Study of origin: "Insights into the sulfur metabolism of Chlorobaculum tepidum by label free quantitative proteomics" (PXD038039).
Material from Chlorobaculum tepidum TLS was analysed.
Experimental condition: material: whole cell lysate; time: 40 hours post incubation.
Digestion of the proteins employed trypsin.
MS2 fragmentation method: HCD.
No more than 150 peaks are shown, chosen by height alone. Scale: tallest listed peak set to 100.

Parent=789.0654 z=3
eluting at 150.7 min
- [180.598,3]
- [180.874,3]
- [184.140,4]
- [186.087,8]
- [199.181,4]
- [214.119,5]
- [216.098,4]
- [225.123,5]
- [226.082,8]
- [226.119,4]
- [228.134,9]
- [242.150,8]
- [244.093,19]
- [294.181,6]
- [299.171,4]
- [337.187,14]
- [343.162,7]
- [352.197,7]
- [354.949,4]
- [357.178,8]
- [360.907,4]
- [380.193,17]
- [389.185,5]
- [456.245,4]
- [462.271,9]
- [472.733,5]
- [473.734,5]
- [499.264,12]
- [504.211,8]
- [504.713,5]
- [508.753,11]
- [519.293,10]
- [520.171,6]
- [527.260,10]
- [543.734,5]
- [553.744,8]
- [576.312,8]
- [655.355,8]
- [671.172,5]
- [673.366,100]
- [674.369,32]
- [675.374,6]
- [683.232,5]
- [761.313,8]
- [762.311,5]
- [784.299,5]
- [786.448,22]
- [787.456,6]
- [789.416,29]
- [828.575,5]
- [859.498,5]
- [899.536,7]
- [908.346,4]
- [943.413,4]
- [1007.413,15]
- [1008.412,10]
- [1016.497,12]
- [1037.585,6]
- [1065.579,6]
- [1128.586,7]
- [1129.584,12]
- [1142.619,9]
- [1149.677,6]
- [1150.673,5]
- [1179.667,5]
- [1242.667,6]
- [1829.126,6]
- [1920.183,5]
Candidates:
1. LQM(+15.99)ENEYTVVNEIIPGGPAFK, 0.99
PTMs: oxidation on M3
Molecular formula: C106H165N25O34S
Theoretical neutral mass: 2364.1671 Da
Precursor mass error: +3.1 ppm
Intensity explained: 60%
Bonds covered: 11 of 20
From protein: Carboxyl-terminal protease (prc, Q8KDJ6)
Location: 233-253
Taxon: Chlorobaculum tepidum
Order not shown by the fragments: L1-Q2, E4-E6, Y7-V10, N11-E12, P18-A19, F20-K21
Annotation:
294.181 → y2
462.271 → y4
519.293 → y5
576.312 → y6
673.366 → y7
337.187 → y7 2+
786.448 → y8
899.536 → y9
1142.619 → y11
242.150 → b2
389.185 → b3
761.313 → b6
225.123 → b2-NH3
1007.413 → b8-H2O
214.119 → int VN
216.098 → int EN-CO
226.082 → int EN-H2O
226.119 → int GPA
244.093 → int EN
343.162 → int VNE
357.178 → int NEI
380.193 → int PGGPA
456.245 → int VNEI
520.171 → int M(+15.99)ENE
527.260 → int PGGPAF
674.369 → y7 13C
675.374 → y7 13C2
762.311 → b6 13C
787.456 → y8 13C
1008.412 → b8-H2O 13C